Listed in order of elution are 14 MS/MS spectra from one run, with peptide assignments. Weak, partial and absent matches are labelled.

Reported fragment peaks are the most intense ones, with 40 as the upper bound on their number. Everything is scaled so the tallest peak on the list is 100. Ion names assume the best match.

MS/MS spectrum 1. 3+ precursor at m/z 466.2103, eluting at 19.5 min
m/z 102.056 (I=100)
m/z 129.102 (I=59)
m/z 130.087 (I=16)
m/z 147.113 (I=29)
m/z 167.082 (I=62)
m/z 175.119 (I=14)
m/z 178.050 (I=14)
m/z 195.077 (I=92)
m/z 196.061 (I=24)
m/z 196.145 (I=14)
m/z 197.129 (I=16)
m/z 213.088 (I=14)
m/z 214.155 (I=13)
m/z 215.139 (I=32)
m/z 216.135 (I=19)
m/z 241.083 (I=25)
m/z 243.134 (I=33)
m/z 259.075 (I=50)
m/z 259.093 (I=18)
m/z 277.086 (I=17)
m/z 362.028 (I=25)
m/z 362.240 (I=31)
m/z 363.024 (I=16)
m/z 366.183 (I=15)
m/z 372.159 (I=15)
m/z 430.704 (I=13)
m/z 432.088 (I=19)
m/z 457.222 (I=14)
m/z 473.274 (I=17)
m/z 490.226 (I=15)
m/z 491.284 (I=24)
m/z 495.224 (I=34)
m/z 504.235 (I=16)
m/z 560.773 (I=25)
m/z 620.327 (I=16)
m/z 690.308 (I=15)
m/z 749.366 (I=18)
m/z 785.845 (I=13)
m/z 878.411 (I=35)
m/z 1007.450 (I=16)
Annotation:
| m/z | ion |
|---|---|
| 147.113 | y1 |
| 362.240 | y3 |
| 491.284 | y4 |
| 620.327 | y5 |
| 749.366 | y6 |
| 878.411 | y7 |
| 1007.450 | y8 |
| 504.235 | y8++ |
| 560.773 | y9++ |
| 277.086 | b2 |
| 129.102 | y1-H2O |
| 130.087 | y1-NH3 |
| 473.274 | y4-H2O |
| 366.183 | y6-H2O++ |
| 430.704 | y7-H2O++ |
| 495.224 | y8-H2O++ |
| 213.088 | b2-CH4SO |
| 259.075 | b2-H2O |
| 372.159 | b3-H2O |
| 102.056 | a1 |
| 215.139 | int. LE-CO |
| 216.135 | int. SK |
| 241.083 | int. EE-H2O |
| 243.134 | int. LE |
| 259.093 | int. EE |
Candidate: EM(+15.99)LEEEEESKK, probability 0.99
Elemental formula: C56H93N13O26S
Calculated monoisotopic mass: 1395.6075 Da
Matched intensity: 65%
Source protein: Myosin-9 (MYH9, A0A671YDP7)
Location: 1369-1379
Species: Sparus aurata
Residues whose order the peaks leave open: E1-M2, S9-K10

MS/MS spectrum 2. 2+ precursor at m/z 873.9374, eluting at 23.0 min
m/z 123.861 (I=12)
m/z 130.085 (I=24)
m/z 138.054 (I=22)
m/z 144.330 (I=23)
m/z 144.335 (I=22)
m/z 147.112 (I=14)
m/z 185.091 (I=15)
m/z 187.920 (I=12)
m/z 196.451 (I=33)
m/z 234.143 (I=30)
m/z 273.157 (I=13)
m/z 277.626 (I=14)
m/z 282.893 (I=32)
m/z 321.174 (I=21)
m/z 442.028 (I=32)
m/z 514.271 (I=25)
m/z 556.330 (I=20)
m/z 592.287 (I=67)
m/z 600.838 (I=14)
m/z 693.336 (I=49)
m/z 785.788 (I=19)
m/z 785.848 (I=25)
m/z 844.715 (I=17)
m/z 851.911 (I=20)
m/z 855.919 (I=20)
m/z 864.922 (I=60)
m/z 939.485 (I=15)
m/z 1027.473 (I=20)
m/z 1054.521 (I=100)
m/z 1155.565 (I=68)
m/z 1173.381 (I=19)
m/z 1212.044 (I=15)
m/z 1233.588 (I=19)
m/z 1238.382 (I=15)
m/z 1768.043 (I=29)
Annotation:
| m/z | ion |
|---|---|
| 147.112 | y1 |
| 234.143 | y2 |
| 321.174 | y3 |
| 592.287 | y6 |
| 693.336 | y7 |
| 1233.588 | y12 |
| 514.271 | b5 |
| 1054.521 | b10 |
| 1155.565 | b11 |
| 130.085 | y1-NH3 |
| 273.157 | a3 |
| 864.922 | precursor-H2O++ |
| 185.091 | int. PS |
Candidate: AQTGRPSLQDTPSSSSK, probability 0.90
Elemental formula: C70H119N23O29
Calculated monoisotopic mass: 1745.8544 Da
Matched intensity: 53%
Source protein: Pyridoxal-dependent decarboxylase domain-containing protein 1 (PDXDC1, A0A671V460)
Location: 671-687
Species: Sparus aurata
Residues whose order the peaks leave open: A1-R5, P6-D10, P12-S14

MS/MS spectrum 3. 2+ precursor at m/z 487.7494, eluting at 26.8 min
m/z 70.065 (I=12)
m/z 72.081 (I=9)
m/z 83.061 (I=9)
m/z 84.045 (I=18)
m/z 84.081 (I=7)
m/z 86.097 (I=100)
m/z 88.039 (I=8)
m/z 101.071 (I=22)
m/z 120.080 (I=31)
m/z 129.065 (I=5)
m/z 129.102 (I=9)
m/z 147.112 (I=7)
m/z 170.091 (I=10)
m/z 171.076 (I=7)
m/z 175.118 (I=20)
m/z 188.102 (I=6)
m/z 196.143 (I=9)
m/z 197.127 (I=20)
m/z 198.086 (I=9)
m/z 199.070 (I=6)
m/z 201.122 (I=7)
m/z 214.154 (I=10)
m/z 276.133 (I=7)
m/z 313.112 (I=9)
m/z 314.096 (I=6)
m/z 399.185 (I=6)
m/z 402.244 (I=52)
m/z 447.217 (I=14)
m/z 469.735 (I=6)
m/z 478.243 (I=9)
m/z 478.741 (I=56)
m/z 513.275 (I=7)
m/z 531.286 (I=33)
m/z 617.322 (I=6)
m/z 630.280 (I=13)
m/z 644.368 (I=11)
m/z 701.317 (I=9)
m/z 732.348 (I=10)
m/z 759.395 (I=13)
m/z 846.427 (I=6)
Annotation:
| m/z | ion |
|---|---|
| 175.118 | y1 |
| 402.244 | y4 |
| 531.286 | y5 |
| 644.368 | y6 |
| 759.395 | y7 |
| 846.427 | y8 |
| 513.275 | y5-H2O |
| 198.086 | b2-H2O |
| 199.070 | b2-NH3 |
| 313.112 | b3-H2O |
| 314.096 | b3-NH3 |
| 101.071 | a1 |
| 188.102 | a2 |
| 478.741 | precursor-H2O++ |
| 129.065 | int. GA |
| 72.081 | imm V |
| 84.045 | imm E-H2O |
| 86.097 | imm L/I |
| 88.039 | imm D |
Candidate: QSDLEGAVR, probability 0.99
Elemental formula: C39H67N13O16
Calculated monoisotopic mass: 973.4829 Da
Matched intensity: 65%
Source protein: Caveolae associated protein 2a (CAVIN2, A0A671W2Q9)
Location: 108-116
Species: Sparus aurata
Residues whose order the peaks leave open: G6-V8

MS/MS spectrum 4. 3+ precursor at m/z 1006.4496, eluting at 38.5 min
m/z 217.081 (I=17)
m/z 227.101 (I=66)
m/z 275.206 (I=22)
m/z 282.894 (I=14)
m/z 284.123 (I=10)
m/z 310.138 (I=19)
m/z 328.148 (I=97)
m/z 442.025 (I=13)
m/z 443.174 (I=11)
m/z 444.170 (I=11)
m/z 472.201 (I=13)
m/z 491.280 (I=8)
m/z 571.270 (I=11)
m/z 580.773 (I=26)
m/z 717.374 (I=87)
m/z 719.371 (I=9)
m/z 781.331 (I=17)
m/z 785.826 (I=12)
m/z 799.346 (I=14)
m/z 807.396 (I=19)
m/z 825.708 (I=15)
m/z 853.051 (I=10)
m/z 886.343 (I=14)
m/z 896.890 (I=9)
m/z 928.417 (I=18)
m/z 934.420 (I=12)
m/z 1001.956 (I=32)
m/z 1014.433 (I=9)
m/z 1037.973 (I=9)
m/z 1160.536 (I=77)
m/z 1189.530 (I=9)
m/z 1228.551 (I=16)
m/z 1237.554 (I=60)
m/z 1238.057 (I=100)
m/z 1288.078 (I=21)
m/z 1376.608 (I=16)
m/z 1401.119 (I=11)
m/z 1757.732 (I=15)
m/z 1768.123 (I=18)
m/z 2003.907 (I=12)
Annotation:
| m/z | ion |
|---|---|
| 275.206 | y2 |
| 491.280 | y4 |
| 717.374 | y6 |
| 1160.536 | y11 |
| 580.773 | y11++ |
| 1376.608 | y13 |
| 896.890 | y17++ |
| 1001.956 | y19++ |
| 1237.554 | y24++ |
| 1288.078 | y25++ |
| 1401.119 | y27++ |
| 934.420 | y27+++ |
| 217.081 | b2 |
| 443.174 | b4 |
| 1228.551 | y24-H2O++ |
| 227.101 | int. EP |
| 310.138 | int. PET-H2O |
| 328.148 | int. PET |
| 444.170 | int. PSSGD |
| 472.201 | int. PSDTA |
| 571.270 | int. PETDK |
| 1238.057 | y24++ isotope |
Candidate: SEPETPSDTAPISNSQSEPSSGDPETDKK, probability 0.90
Elemental formula: C122H193N33O56
Calculated monoisotopic mass: 3016.3269 Da
Matched intensity: 76%
Source protein: Eukaryotic translation initiation factor 2A (EIF2A, A0A671TG11)
Location: 241-269
Species: Sparus aurata
Residues whose order the peaks leave open: S1-E2, P3-E4, P6-A10, P11-I12, S13-Q16, S17-E18, P19-D23, P24-E25, T26-D27

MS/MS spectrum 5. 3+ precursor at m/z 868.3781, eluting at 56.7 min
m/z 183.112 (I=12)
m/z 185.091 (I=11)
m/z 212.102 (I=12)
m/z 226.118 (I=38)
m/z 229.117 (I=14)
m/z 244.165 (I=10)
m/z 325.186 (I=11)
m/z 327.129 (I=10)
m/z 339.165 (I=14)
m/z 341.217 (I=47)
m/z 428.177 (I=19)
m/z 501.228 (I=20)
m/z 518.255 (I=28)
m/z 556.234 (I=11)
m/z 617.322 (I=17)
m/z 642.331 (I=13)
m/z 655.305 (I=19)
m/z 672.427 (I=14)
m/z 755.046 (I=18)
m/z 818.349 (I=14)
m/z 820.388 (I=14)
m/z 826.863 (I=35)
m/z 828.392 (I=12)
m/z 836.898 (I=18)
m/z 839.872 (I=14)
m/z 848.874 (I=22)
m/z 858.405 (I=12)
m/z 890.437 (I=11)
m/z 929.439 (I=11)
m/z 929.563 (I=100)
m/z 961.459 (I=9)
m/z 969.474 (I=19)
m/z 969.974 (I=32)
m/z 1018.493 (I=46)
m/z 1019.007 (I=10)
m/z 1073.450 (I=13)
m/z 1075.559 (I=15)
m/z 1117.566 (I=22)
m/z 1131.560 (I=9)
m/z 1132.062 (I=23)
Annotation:
| m/z | ion |
|---|---|
| 1073.450 | y19++ |
| 229.117 | b2 |
Candidate: IDSAATSTYEIGNSPDDRGQAC(+57.02)M(+15.99)K, probability 0.60

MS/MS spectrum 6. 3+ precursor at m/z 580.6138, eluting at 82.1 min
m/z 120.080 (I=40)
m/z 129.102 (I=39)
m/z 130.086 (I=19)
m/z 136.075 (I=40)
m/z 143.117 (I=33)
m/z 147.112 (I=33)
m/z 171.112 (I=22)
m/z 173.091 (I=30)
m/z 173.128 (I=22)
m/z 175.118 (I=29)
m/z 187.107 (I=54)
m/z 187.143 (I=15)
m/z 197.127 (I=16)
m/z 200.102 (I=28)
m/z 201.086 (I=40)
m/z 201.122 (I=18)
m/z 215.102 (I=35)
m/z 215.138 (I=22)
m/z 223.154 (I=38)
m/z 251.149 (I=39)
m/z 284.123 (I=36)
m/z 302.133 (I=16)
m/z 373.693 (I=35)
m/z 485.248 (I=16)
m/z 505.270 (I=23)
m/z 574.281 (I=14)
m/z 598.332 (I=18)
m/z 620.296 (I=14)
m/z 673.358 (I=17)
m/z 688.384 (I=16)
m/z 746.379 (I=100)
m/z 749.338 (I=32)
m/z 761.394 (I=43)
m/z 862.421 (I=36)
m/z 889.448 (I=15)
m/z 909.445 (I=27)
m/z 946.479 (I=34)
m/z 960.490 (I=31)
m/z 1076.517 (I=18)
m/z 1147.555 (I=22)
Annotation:
| m/z | ion |
|---|---|
| 147.112 | y1 |
| 505.270 | y4 |
| 620.296 | y5 |
| 749.338 | y6 |
| 862.421 | y7 |
| 1076.517 | y9 |
| 1147.555 | y10 |
| 574.281 | y10++ |
| 171.112 | b2 |
| 129.102 | y1-H2O |
| 130.086 | y1-NH3 |
| 143.117 | a2 |
| 136.075 | imm Y |
Candidate: VAQYMADVLEDSRDK, probability 0.99
Elemental formula: C73H118N20O27S
Calculated monoisotopic mass: 1738.8196 Da
Matched intensity: 29%
Source protein: V-type proton ATPase subunit C (ATP6V1C1, A0A671V992)
Location: 72-86
Species: Sparus aurata
Residues whose order the peaks leave open: V1-A2, Q3-M5, D7-V8, S12-D14

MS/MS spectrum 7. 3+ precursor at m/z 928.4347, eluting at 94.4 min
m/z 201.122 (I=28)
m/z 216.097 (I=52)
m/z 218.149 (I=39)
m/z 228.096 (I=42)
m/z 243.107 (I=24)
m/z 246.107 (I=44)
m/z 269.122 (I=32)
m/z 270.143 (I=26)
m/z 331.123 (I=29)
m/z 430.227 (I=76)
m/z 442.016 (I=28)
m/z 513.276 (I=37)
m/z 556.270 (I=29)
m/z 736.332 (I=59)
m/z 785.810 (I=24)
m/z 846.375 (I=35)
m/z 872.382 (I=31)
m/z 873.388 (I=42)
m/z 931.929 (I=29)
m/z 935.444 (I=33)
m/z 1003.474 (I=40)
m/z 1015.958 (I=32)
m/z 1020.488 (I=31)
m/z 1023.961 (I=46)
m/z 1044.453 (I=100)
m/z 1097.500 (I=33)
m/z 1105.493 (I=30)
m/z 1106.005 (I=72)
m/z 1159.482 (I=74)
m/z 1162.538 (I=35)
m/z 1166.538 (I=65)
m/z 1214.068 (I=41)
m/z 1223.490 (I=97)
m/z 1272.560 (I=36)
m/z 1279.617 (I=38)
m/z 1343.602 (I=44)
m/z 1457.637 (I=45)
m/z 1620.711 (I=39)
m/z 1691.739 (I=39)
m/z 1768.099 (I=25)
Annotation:
| m/z | ion |
|---|---|
| 736.332 | y6 |
| 873.388 | y7 |
| 1044.453 | y9 |
| 1159.482 | y10 |
| 1272.560 | y11 |
| 1343.602 | y12 |
| 1457.637 | y13 |
| 1620.711 | y14 |
| 1691.739 | y15 |
| 846.375 | y15++ |
| 1023.961 | y19++ |
| 1105.493 | y20++ |
| 269.122 | b3-H2O |
| 556.270 | b6-H2O |
| 1015.958 | b20-NH3++ |
| 201.122 | int. SL |
| 216.097 | int. SQ |
| 243.107 | int. ANG |
Candidate: ASQSSLYANGIAYNAIDGNHANNFDR, probability 0.90
Elemental formula: C118H175N37O42
Calculated monoisotopic mass: 2782.2695 Da
Matched intensity: 46%
Residues whose order the peaks leave open: A1-L6, A8-I11, G18-N19, A21-R26

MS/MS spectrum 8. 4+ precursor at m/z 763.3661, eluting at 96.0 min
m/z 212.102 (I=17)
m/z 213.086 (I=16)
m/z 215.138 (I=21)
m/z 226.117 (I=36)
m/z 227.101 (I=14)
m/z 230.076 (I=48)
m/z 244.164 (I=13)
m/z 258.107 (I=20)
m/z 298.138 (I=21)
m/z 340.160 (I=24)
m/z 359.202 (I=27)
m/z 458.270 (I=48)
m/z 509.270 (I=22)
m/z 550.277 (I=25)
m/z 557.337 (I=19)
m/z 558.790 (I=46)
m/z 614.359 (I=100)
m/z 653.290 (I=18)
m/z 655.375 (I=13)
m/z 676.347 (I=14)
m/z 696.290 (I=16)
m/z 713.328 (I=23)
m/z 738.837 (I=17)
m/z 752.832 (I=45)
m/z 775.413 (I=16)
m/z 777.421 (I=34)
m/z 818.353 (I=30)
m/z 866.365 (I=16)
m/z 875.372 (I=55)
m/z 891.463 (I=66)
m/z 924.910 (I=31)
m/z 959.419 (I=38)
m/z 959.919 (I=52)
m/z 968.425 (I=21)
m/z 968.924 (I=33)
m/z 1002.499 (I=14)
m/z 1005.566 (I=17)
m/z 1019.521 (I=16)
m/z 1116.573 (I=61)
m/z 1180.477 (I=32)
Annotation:
| m/z | ion |
|---|---|
| 359.202 | y3 |
| 458.270 | y4 |
| 557.337 | y5 |
| 614.359 | y6 |
| 777.421 | y7 |
| 891.463 | y8 |
| 1019.521 | y9 |
| 1116.573 | y10 |
| 558.790 | y10++ |
| 1002.499 | y9-NH3 |
| 550.277 | y10-NH3++ |
| 213.086 | b2-H2O |
| 866.365 | b16-NH3++ |
| 959.419 | b18-NH3++ |
| 212.102 | int. PN |
| 226.117 | int. PQ |
| 340.160 | int. PQN |
| 959.919 | b18-NH3++ isotope |
Candidate: TESHTNGSEVHPNIMNVSPQNYGVVSPR, probability 0.90
Elemental formula: C128H200N40O45S
Calculated monoisotopic mass: 3049.4312 Da
Matched intensity: 55%
Source protein: Erythrocyte membrane protein band 4.1 like 1 (EPB41L1, A0A671Z3M3)
Location: 1211-1238
Species: Sparus aurata
Residues whose order the peaks leave open: T1-S18, S26-R28

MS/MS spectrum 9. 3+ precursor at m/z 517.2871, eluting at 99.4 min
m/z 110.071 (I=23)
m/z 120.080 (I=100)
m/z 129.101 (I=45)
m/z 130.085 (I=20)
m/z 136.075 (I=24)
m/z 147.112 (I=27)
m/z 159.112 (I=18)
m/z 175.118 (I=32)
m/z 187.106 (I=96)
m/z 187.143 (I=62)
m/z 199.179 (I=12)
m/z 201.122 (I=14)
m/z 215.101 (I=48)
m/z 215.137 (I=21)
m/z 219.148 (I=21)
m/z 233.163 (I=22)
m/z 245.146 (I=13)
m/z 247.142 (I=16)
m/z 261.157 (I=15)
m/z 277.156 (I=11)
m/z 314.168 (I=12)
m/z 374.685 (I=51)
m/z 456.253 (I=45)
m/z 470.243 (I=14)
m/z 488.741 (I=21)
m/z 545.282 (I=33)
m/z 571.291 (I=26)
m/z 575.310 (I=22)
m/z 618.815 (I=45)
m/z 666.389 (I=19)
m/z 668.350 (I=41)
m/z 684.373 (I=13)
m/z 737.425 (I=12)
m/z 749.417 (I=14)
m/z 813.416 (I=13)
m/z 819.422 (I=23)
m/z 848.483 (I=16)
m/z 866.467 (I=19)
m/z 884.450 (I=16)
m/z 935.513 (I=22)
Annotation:
| m/z | ion |
|---|---|
| 175.118 | y1 |
| 470.243 | y4 |
| 571.291 | y5 |
| 684.373 | y6 |
| 813.416 | y7 |
| 884.450 | y8 |
| 456.253 | b4 |
| 277.156 | b5++ |
| 666.389 | b6 |
| 737.425 | b7 |
| 866.467 | b8 |
| 314.168 | int. IAE |
| 110.071 | imm H |
Candidate: RGELPIAELTGHTR, probability 0.99
Elemental formula: C66H112N22O21
Calculated monoisotopic mass: 1548.8372 Da
Matched intensity: 23%
Source protein: WD repeat-containing protein 26 (WDR26, A0A671WVT3)
Location: 603-616
Species: Sparus aurata
Residues whose order the peaks leave open: R1-L4, G11-T13

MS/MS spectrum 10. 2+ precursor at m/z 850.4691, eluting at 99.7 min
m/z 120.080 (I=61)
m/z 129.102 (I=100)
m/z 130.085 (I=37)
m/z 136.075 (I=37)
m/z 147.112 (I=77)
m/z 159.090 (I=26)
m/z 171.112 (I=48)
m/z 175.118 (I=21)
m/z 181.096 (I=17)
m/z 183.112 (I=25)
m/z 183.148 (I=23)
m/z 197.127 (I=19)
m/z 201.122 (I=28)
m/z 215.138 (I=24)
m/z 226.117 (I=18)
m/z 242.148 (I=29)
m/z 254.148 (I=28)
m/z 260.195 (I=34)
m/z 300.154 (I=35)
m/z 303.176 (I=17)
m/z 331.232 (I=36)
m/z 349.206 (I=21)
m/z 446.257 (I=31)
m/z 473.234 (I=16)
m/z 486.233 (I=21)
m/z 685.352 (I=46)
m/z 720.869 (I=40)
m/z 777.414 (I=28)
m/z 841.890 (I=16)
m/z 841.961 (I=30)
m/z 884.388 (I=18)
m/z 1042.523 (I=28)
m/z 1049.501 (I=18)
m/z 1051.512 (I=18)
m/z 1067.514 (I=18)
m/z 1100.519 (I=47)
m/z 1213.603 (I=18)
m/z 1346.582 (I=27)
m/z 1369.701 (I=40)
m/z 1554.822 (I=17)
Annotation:
| m/z | ion |
|---|---|
| 147.112 | y1 |
| 260.195 | y2 |
| 331.232 | y3 |
| 446.257 | y4 |
| 473.234 | b4 |
| 1042.523 | b9 |
| 1369.701 | b12 |
| 685.352 | b12++ |
| 720.869 | b13++ |
| 777.414 | b14++ |
| 129.102 | y1-H2O |
| 130.085 | y1-NH3 |
| 841.961 | precursor-NH3++ |
Candidate: SKQEALRNDLVDALK, probability 0.85
Elemental formula: C72H126N22O25
Calculated monoisotopic mass: 1698.9264 Da
Matched intensity: 44%
Source protein: F-actin-capping protein subunit beta (CAPZB, A0A671TJJ0)
Location: 261-275
Species: Sparus aurata
Residues whose order the peaks leave open: S1-E4, A5-D9, L10-V11
Likely also present: GLEWIGSAAAGSTTSYK (2+, m/z 849.92): b2 171.112, b3 300.154, b4 486.233, y12 1100.519, y13 1213.603

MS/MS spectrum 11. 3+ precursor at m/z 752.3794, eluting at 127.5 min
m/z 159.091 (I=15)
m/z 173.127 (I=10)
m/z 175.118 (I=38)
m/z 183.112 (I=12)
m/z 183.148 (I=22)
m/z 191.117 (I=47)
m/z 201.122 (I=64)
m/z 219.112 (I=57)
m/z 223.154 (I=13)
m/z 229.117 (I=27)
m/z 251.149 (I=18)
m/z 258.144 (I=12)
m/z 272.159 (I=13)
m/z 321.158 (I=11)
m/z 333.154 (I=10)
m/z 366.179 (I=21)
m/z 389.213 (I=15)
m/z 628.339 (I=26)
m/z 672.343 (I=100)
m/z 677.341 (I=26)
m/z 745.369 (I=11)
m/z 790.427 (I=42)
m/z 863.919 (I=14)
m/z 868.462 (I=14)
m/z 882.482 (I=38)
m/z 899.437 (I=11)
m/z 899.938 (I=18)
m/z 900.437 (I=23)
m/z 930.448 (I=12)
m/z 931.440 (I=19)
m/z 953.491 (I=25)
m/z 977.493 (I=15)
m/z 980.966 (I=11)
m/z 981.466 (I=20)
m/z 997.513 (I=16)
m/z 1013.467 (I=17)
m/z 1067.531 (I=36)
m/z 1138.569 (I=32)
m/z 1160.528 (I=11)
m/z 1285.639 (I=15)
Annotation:
| m/z | ion |
|---|---|
| 175.118 | y1 |
| 868.462 | y7 |
| 1138.569 | y10-NH3 |
| 997.513 | y18-H2O++ |
Candidate: VGSHITGGDIYGMVHENSLIR, probability 0.60; or SLTRGSSLANRSMQYGELER, probability 0.20
The evidence is split between these peptides.
Likely also present: FAFANYINSSLEK (2+, m/z 752.38): b2 219.112, b3 366.179, y7 790.427, y8 953.491, y9 1067.531, y11 1285.639

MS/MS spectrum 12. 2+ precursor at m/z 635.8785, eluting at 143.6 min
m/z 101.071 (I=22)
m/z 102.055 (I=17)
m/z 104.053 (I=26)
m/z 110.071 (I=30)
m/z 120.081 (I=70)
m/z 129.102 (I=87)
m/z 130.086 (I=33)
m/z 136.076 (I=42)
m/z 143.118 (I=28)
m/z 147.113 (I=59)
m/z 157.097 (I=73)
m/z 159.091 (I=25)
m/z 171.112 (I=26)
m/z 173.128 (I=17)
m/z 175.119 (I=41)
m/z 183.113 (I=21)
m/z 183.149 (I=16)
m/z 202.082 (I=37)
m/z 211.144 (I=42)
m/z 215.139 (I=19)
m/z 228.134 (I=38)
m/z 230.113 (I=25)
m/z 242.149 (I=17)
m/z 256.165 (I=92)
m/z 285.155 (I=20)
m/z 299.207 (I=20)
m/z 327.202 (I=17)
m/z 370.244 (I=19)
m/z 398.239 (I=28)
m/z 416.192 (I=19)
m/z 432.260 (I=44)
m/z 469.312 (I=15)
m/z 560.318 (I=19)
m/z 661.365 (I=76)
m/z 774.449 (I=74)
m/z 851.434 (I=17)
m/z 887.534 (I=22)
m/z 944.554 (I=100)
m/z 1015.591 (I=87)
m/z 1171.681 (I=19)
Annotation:
| m/z | ion |
|---|---|
| 147.113 | y1 |
| 432.260 | y3 |
| 560.318 | y4 |
| 661.365 | y5 |
| 774.449 | y6 |
| 887.534 | y7 |
| 944.554 | y8 |
| 1015.591 | y9 |
| 1171.681 | y11 |
| 157.097 | b2 |
| 256.165 | b3 |
| 327.202 | b4 |
| 130.086 | y1-NH3 |
| 129.102 | a2 |
| 299.207 | a4 |
| 143.118 | int. VA-CO |
| 171.112 | int. VA |
| 215.139 | int. IT |
| 228.134 | int. GVA |
| 230.113 | int. TQ |
| 242.149 | int. AGL |
| 285.155 | int. GVAG |
| 416.192 | int. TQW |
| 101.071 | imm Q |
| 159.091 | imm W |
Candidate: VGVAGLITQWVK, probability 0.99
Elemental formula: C60H99N15O15
Calculated monoisotopic mass: 1269.7445 Da
Matched intensity: 71%
Source protein: Non-muscle caldesmon-like (lsp1a, A0A671U8L8)
Location: 471-482
Species: Sparus aurata
Residues whose order the peaks leave open: W10-V11

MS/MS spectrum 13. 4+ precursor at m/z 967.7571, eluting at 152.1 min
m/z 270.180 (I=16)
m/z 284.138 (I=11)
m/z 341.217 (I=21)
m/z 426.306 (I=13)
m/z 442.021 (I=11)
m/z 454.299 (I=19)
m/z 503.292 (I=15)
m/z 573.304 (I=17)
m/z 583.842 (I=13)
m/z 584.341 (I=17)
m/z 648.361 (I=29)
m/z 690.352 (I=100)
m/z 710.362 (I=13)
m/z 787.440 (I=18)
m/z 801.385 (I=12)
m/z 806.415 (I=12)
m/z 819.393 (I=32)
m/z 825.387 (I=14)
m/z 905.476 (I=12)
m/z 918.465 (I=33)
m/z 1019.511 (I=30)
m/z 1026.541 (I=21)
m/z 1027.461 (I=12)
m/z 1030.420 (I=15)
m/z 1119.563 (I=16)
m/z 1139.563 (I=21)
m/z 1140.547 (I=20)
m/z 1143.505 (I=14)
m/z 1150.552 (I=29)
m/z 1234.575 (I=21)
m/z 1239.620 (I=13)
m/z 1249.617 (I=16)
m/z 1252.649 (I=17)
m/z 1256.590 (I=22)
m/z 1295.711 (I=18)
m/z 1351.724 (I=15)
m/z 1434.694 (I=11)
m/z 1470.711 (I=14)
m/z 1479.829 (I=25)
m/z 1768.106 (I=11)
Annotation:
| m/z | ion |
|---|---|
| 690.352 | y7 |
| 819.393 | y8 |
| 918.465 | y9 |
| 1019.511 | y10 |
| 1150.552 | y11 |
| 1249.617 | y12 |
| 270.180 | b3 |
| 341.217 | b4 |
| 454.299 | b5 |
| 583.842 | b12++ |
| 1295.711 | b13 |
| 648.361 | b13++ |
| 1479.829 | b15 |
| 801.385 | y8-H2O |
| 426.306 | a5 |
| 284.138 | int. PW |
| 710.362 | int. PWANQI |
| 584.341 | b12++ isotope |
Candidate: VGLAIKPGTTVEELAPWANQIDMALVMTVEPGFGGQK, probability 0.90
Elemental formula: C174H279N43O52S2
Calculated monoisotopic mass: 3866.9951 Da
Matched intensity: 57%
Source protein: Ribulose-phosphate 3-epimerase (RPEL1, A0A671WDW9)
Location: 140-176
Species: Sparus aurata
Residues whose order the peaks leave open: V1-L3, K6-E12, L14-A15, P16-L25, P31-K37

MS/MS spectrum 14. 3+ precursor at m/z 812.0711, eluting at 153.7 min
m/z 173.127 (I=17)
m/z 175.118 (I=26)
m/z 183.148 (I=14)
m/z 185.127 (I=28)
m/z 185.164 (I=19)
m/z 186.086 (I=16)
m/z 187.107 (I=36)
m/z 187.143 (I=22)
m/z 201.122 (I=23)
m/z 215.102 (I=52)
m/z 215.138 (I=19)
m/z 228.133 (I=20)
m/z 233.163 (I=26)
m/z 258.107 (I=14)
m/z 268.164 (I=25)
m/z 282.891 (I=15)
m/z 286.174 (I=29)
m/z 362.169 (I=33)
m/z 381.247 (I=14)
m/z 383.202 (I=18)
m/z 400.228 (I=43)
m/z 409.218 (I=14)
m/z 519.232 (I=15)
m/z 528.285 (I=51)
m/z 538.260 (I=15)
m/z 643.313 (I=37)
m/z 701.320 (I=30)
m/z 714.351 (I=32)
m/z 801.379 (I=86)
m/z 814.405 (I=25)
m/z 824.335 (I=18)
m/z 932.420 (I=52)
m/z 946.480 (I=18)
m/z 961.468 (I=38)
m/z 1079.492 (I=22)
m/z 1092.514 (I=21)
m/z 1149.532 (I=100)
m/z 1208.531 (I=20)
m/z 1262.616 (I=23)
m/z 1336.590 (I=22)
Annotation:
| m/z | ion |
|---|---|
| 175.118 | y1 |
| 400.228 | y4 |
| 528.285 | y5 |
| 643.313 | y6 |
| 714.351 | y7 |
| 801.379 | y8 |
| 932.420 | y9 |
| 1079.492 | y10 |
| 1208.531 | y11 |
| 1336.590 | y12 |
| 185.127 | b2 |
| 286.174 | b3 |
| 383.202 | y4-NH3 |
| 268.164 | b3-H2O |
| 381.247 | b4-H2O |
| 187.143 | int. LT-CO |
| 215.138 | int. LT |
| 258.107 | int. QE |
Candidate: ALTLALTDWLQEFMSADQPGAR, probability 0.99
Elemental formula: C108H168N28O34S
Calculated monoisotopic mass: 2433.1998 Da
Matched intensity: 49%
Source protein: protein O-GlcNAcase (ogal, A0A671TJV9)
Location: 318-339
Species: Sparus aurata
Residues whose order the peaks leave open: A1-L2, L4-L10, P19-A21

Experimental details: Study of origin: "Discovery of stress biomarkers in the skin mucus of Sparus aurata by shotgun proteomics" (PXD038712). The sample comes from Sparus aurata. Sample details: material: skin mucus; treatment: hypoxia. The protease used was trypsin. Acquisition was done on Q Exactive.